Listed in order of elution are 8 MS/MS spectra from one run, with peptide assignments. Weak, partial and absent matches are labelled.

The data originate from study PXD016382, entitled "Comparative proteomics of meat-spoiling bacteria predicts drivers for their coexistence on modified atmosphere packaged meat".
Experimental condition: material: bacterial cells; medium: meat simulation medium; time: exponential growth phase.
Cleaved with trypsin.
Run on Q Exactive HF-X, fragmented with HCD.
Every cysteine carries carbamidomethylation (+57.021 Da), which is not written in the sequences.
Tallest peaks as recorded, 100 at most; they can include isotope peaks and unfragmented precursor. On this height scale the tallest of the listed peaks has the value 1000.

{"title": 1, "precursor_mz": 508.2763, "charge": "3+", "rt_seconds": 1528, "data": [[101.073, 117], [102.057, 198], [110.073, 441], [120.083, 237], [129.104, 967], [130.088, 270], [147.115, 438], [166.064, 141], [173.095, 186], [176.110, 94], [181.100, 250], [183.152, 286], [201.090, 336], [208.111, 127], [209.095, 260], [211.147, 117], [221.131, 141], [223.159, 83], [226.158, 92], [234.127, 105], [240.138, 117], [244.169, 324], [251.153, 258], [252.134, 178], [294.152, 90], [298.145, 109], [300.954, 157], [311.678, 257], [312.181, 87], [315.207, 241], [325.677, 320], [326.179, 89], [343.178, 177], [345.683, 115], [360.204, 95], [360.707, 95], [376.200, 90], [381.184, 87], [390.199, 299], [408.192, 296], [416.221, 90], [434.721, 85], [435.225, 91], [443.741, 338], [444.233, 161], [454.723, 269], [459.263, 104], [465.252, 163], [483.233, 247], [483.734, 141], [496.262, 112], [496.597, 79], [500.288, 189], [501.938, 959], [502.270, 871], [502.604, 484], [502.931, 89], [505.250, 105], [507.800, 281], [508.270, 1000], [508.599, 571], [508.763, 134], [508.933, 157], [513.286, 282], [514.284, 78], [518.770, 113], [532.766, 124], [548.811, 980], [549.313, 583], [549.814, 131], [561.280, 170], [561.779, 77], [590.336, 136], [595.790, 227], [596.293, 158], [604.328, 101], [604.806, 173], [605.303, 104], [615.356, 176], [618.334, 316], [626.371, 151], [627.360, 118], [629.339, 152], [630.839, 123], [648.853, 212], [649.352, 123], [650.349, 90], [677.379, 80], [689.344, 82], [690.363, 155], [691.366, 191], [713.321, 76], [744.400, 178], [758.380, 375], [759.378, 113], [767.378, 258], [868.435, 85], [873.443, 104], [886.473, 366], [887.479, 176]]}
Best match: QPAEPIKEEQQPK as its M+1 isotope
Assignment confidence: confident
Matched intensity: 45% | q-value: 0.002
Identified fragments: y(9)^2 = 548.811; y(1)-H2O = 129.104; precursor-H2O^3 = 501.938; precursor-H2O^3 iso1 = 502.270; y(9)^2 iso1 = 549.313; precursor-H2O^3 iso2 = 502.604; y(1) = 147.115; y(6) = 758.380; y(7) = 886.473; y(7)^2 = 443.741; y(2) = 244.169; b(6)-H2O = 618.334; b(4)-H2O = 408.192; y(1)-NH3 = 130.088; b(2)-NH3 = 209.095; y(11)^2 = 648.853; immonium E = 102.057; y(4) = 500.288; y(7) iso1 = 887.479; y(12)^3 = 465.252; y(5) = 629.339; y(9)^2 iso2 = 549.814; b(2)-H2O = 208.111; y(11)^2 iso1 = 649.352; a(1) = 101.073; y(6) iso1 = 759.378; int. PAE = 298.145; b(5)-H2O = 505.250; y(10)-H2O^2 = 604.328; y(2)-H2O = 226.158; y(7)-NH3^2 = 435.225

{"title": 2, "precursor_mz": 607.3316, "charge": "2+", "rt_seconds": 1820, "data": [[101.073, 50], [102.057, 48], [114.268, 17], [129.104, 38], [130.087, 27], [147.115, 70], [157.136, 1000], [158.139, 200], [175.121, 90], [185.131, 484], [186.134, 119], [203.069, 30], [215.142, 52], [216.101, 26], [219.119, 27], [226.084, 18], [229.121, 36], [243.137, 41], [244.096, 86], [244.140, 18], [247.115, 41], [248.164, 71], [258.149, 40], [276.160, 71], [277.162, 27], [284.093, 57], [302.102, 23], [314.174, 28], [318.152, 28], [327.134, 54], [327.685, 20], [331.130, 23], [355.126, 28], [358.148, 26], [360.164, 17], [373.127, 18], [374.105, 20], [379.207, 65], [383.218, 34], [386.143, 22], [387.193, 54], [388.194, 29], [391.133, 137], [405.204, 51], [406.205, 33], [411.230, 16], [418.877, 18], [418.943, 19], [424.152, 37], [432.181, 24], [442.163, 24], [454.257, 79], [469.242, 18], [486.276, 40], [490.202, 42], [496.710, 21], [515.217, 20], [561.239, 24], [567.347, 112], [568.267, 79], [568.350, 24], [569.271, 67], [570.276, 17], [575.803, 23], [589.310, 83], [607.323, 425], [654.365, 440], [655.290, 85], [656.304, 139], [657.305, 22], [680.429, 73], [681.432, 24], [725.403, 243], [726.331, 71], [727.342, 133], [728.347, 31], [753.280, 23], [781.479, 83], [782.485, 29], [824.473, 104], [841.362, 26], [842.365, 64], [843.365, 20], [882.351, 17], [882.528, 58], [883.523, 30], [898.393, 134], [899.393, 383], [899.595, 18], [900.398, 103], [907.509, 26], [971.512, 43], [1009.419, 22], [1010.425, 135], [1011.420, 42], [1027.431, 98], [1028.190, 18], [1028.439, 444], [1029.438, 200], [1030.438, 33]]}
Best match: SDQTTIIAAHR as its M+1 isotope
Assignment confidence: probable
Matched intensity: 10% | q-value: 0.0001
Identified fragments: y(5) = 567.347; y(1) = 175.121; y(7) = 781.479; y(4) = 454.257; y(6) = 680.429; y(8) = 882.528; immonium Q = 101.073; y(3) = 383.218; y(8) iso1 = 883.523; b(2) = 203.069; y(7) iso1 = 782.485; y(5) iso1 = 568.350; b(4) = 432.181; y(6) iso1 = 681.432; b(3) = 331.130; b(5)-H2O = 515.217

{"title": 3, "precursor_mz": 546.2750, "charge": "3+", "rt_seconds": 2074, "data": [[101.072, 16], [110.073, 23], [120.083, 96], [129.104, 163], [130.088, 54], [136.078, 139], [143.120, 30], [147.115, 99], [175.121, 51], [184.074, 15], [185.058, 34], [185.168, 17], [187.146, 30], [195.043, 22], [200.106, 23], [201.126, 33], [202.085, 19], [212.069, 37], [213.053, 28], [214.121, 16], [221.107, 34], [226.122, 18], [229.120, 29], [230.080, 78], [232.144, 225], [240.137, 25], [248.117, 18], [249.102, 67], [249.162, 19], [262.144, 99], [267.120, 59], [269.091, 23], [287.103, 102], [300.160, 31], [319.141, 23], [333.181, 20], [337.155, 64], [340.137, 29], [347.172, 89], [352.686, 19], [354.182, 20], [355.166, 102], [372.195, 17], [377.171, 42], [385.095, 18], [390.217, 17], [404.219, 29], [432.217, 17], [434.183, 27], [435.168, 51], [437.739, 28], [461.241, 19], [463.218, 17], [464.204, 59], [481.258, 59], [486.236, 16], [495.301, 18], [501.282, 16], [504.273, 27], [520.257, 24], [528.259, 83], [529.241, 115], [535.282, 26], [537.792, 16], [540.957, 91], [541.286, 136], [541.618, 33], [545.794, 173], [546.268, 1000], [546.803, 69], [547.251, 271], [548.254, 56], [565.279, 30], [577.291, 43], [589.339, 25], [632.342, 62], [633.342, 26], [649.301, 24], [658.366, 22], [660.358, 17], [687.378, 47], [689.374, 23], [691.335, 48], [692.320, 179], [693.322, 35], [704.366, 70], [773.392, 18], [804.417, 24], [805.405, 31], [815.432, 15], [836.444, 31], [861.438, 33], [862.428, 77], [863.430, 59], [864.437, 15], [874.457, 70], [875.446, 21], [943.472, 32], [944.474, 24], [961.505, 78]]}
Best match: DKQNYLTDYGYKK as its M+1 isotope
Assignment confidence: likely
Identified fragments: y(1)-H2O = 129.104; immonium Y = 136.078; b(3)-NH3 = 355.166; y(1) = 147.115; y(7) = 874.457; y(1)-NH3 = 130.088; b(5) = 649.301; y(5) = 658.366; b(3)-H2O = 354.182; b(2)-H2O = 226.122; y(6) = 773.392; y(4) = 495.301; b(3) = 372.195; b(7)^2 = 432.217; immonium Q = 101.072; b(4) = 486.236

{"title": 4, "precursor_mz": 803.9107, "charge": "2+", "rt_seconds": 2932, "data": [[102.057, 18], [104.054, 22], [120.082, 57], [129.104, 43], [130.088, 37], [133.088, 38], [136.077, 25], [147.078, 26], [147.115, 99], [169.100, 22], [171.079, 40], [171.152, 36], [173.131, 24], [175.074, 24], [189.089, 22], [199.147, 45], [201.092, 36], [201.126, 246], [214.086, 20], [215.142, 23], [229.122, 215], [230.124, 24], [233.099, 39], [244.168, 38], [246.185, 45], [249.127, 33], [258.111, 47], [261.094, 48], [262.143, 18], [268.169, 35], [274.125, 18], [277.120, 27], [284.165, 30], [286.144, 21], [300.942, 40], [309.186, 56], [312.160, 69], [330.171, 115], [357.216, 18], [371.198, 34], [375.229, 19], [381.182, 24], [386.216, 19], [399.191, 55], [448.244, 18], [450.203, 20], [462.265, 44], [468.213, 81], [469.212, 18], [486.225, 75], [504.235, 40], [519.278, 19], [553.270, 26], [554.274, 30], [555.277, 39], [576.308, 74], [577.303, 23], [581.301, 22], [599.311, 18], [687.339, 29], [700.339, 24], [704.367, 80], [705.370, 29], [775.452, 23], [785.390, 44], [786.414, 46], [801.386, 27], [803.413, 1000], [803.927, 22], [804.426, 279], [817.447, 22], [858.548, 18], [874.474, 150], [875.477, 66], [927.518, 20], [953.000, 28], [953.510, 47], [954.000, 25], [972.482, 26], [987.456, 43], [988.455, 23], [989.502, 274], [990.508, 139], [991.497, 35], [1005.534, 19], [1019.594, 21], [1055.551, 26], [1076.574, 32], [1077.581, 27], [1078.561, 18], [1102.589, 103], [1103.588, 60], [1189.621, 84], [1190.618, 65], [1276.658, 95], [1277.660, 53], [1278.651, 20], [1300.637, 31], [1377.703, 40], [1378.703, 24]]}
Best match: DLTSSIDGLQNSEVK as its M+1 isotope
Assignment confidence: confident
Matched intensity: 65% | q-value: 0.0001
Identified fragments: precursor^2 = 803.413; y(9) = 989.502; a(2) = 201.126; b(2) = 229.122; y(8) = 874.474; y(9) iso1 = 990.508; b(3) = 330.171; y(10) = 1102.589; y(1) = 147.115; y(12) = 1276.658; y(11) = 1189.621; y(6) = 704.367; b(5)-H2O = 486.225; y(5) = 576.308; b(3)-H2O = 312.160; y(8) iso1 = 875.477; y(11) iso1 = 1190.618; y(10) iso1 = 1103.588; b(4)-H2O = 399.191; y(12) iso1 = 1277.660; y(2) = 246.185; y(4) = 462.265; y(1)-H2O = 129.104; y(13) = 1377.703; int. TS-H2O = 171.079; b(5) = 504.235; y(1)-NH3 = 130.088; y(6) iso1 = 705.370; y(6)-NH3 = 687.339; int. SS-CO = 147.078; y(9)-NH3 = 972.482; int. SS = 175.074; b(2) iso1 = 230.124; y(13) iso1 = 1378.703; int. LT = 215.142; int. TS = 189.089; y(7) = 817.447; int. IDG = 286.144; y(3) = 375.229; b(6)-H2O = 599.311; y(3)-H2O = 357.216; immonium E = 102.057

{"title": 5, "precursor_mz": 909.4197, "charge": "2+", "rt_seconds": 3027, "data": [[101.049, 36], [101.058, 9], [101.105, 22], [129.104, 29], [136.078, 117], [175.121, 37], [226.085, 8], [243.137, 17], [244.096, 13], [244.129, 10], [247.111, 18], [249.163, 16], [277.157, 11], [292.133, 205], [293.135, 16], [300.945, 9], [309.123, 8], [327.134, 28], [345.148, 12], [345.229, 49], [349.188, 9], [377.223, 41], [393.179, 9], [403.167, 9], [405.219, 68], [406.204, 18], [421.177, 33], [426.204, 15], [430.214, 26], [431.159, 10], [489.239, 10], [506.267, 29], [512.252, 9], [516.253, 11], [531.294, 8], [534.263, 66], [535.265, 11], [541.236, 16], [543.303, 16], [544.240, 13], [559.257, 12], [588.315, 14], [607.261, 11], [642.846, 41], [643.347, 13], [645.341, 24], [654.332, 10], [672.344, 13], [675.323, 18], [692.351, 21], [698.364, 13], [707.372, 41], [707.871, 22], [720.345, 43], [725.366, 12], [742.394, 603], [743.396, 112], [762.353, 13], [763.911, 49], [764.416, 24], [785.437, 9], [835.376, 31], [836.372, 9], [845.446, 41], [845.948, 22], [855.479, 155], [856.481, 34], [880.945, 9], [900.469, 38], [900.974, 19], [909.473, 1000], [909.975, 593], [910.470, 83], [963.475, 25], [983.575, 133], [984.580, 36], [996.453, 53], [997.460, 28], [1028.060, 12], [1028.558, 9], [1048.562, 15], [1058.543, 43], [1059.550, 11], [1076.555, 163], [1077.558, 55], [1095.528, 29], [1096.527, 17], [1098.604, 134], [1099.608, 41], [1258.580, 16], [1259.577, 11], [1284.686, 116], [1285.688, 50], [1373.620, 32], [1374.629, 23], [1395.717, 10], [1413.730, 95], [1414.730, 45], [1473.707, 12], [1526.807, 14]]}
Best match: ENTVDYVSFSYYSSR as its M+1 isotope
Assignment confidence: probable
Matched intensity: 9% | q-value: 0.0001
Identified fragments: immonium Y = 136.078; y(8) = 996.453; y(1) = 175.121; y(11) = 1373.620; y(9) = 1095.528; b(3)-H2O = 327.134; y(8) iso1 = 997.460; y(11) iso1 = 1374.629; y(5) = 675.323; y(9) iso1 = 1096.527; y(10) = 1258.580; b(5)-H2O = 541.236; b(4)-H2O = 426.204; b(2) = 244.096; y(6) = 762.353; b(3) = 345.148; y(10) iso1 = 1259.577; y(4) = 512.252; y(3) = 349.188; b(2)-H2O = 226.085

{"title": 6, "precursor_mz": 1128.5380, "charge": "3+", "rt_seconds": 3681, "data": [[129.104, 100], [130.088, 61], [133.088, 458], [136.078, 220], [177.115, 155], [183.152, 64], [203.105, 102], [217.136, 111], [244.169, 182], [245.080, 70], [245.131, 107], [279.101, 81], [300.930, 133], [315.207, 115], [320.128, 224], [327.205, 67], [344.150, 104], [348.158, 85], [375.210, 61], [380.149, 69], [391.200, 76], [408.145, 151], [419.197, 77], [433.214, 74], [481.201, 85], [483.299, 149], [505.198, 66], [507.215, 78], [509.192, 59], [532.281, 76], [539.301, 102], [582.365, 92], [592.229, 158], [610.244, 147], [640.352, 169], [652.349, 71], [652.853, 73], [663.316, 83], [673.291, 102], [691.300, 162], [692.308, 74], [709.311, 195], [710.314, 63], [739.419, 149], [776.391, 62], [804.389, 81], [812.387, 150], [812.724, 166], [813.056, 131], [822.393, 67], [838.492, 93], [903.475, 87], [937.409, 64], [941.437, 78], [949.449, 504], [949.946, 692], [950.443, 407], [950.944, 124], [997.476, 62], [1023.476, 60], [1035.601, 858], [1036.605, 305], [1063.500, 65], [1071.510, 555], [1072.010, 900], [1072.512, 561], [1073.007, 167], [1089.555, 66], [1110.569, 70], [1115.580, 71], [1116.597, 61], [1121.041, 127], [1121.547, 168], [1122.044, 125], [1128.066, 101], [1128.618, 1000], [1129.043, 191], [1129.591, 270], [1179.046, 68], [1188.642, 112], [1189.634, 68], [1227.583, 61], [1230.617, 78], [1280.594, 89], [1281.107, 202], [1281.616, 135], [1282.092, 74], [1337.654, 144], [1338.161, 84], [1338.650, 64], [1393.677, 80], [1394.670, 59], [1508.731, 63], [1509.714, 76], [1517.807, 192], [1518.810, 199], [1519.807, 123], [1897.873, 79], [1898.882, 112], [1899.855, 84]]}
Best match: TTYDEVLGFDVPFPYEDYDNYVVTSHAPK as its M+2 isotope
Assignment confidence: probable
Matched intensity: 54%
Identified fragments: y(18)^2 iso1 = 1072.010; y(16)^2 iso1 = 949.946; y(18)^2 iso2 = 1072.512; y(18)^2 = 1071.510; y(16)^2 = 949.449; y(16)^2 iso2 = 950.443; int. GFD = 320.128; immonium Y = 136.078; b(6) = 709.311; y(2) = 244.169; y(6) = 640.352; y(19)^2 iso1 = 1121.547; y(18)^2 iso3 = 1073.007; b(6)-H2O = 691.300; b(5)-H2O = 592.229; int. YDE = 408.145; y(7) = 739.419; b(5) = 610.244; b(12) = 1337.654; y(19)^2 = 1121.041; y(19)^2 iso2 = 1122.044; y(16)^2 iso3 = 950.944; y(3) = 315.207; y(16) iso1 = 1898.882; int. DEV = 344.150; y(5) = 539.301; b(2) = 203.105; y(1)-H2O = 129.104; y(8) = 838.492; y(22)^2 = 1280.594; b(4) = 481.201; b(3)-H2O = 348.158; b(7)-H2O = 804.389; y(12) = 1393.677; y(16) = 1897.873; int. YDEV = 507.215; y(11) = 1230.617; int. GFDV = 419.197; int. LGFD = 433.214; b(6)-H2O iso1 = 692.308; y(10) = 1115.580; int. TYD = 380.149; b(7) = 822.393; int. PYED = 505.198; b(12) iso1 = 1338.650; b(6) iso1 = 710.314; y(13) = 1508.731; y(1)-NH3 = 130.088; int. TYDE = 509.192; y(12) iso1 = 1394.670

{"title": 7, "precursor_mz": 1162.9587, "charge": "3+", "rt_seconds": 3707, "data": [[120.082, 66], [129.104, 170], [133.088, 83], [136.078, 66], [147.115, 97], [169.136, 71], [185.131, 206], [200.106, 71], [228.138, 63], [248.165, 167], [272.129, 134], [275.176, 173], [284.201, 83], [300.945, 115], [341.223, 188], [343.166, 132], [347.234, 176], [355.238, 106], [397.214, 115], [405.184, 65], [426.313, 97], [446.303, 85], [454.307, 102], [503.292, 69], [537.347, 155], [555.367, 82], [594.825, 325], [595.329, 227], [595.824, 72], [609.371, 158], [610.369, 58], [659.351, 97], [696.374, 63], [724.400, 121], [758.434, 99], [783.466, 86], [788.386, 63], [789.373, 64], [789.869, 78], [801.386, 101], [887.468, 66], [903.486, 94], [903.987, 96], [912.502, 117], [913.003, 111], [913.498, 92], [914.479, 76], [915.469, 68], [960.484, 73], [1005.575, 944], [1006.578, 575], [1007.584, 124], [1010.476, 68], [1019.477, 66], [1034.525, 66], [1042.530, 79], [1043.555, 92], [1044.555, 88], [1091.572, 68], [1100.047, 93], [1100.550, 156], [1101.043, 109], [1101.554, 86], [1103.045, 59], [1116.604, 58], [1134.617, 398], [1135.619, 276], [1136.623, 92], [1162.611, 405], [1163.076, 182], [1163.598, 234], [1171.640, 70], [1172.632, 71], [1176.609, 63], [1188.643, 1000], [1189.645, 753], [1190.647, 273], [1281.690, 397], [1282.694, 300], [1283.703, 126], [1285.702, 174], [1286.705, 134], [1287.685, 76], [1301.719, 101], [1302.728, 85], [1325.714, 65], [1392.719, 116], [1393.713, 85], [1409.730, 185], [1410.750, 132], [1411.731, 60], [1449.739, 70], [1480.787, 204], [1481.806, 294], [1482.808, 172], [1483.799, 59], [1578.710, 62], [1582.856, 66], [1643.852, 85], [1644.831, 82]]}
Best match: IAVGLTLDEMKNPVTGTTYAQFEPALDYVVTK as its M+2 isotope
Assignment confidence: confident
Matched intensity: 54% | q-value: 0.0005
Identified fragments: y(9) = 1005.575; y(9) iso1 = 1006.578; y(10) = 1134.617; y(11) = 1281.690; y(11) iso1 = 1282.694; b(14) = 1481.806; y(10) iso1 = 1135.619; b(2) = 185.131; y(13) = 1480.787; b(4) = 341.223; y(12) = 1409.730; y(3) = 347.234; b(12) = 1285.702; b(14) iso1 = 1482.808; y(1)-H2O = 129.104; y(2) = 248.165; y(5) = 609.371; b(6)-H2O = 537.347; b(12) iso1 = 1286.705; y(11) iso2 = 1283.703; y(9) iso2 = 1007.584; y(6) = 724.400; b(9) = 912.502; y(12)-NH3 = 1392.719; int. PALD = 397.214; b(5) = 454.307; a(5) = 426.313; int. PALDYV = 659.351; y(1) = 147.115; y(10) iso2 = 1136.623; b(10) = 1043.555; b(9) iso1 = 913.498; b(10) iso1 = 1044.555; b(8) = 783.466; y(4) = 446.303; y(12)-NH3 iso1 = 1393.713; y(14) = 1643.852; b(3) = 284.201; b(6) = 555.367; y(16)-H2O^2 = 914.479; int. AQ = 200.106; b(11) = 1171.640; y(9)^2 = 503.292; y(20)-H2O^2 = 1091.572; immonium Y = 136.078; b(15) = 1582.856; immonium F = 120.082; int. QFE = 405.184; y(12)-H2O^2 = 696.374; int. AVG = 228.138; b(14) iso2 = 1483.799; y(10)-H2O = 1116.604; y(5) iso1 = 610.369

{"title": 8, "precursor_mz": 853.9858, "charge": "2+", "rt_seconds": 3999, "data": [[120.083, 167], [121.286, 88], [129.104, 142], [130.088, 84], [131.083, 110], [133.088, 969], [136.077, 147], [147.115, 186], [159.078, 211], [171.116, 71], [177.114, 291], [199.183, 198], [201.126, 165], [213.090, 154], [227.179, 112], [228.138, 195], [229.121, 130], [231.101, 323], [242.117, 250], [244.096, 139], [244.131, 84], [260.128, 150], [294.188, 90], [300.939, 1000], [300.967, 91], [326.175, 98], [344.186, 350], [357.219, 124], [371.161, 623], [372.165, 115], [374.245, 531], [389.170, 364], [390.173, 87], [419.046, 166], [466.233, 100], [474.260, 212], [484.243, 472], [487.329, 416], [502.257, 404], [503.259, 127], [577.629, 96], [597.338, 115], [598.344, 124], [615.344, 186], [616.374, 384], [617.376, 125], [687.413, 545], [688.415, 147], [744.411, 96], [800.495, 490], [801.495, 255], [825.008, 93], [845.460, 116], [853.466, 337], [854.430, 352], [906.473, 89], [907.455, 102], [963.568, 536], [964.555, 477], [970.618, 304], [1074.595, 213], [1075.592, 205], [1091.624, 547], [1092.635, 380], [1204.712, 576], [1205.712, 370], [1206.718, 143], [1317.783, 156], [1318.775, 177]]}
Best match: SATELLQYLAEINLK as its M+1 isotope
Assignment confidence: confident
Matched intensity: 66% | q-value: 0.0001
Identified fragments: b(4)-H2O = 371.161; y(10) = 1204.712; y(9) = 1091.624; y(6) = 687.413; y(8) = 963.568; y(3) = 374.245; y(7) = 800.495; b(5)-H2O = 484.243; y(4) = 487.329; b(5) = 502.257; y(5) = 616.374; y(9) iso1 = 1092.635; y(10) iso1 = 1205.712; b(4) = 389.170; int. TEL = 344.186; int. TE = 231.101; y(7) iso1 = 801.495; b(3)-H2O = 242.117; y(9)-NH3 = 1074.595; a(5) = 474.260; b(2) = 159.078; y(9)-NH3 iso1 = 1075.592; int. LL-CO = 199.183; int. IN = 228.138; b(6) = 615.344; y(1) = 147.115; int. TE-H2O = 213.090; b(3) = 260.128; y(6) iso1 = 688.415; immonium Y = 136.077; y(10) iso2 = 1206.718; y(1)-H2O = 129.104; b(5) iso1 = 503.259; y(5) iso1 = 617.376; y(3)-NH3 = 357.219; b(6)-H2O iso1 = 598.344; b(6)-H2O = 597.338; b(4)-H2O iso1 = 372.165; int. LL = 227.179; a(2) = 131.083; int. TEL-H2O = 326.175; b(8) = 906.473; b(4) iso1 = 390.173; y(1)-NH3 = 130.088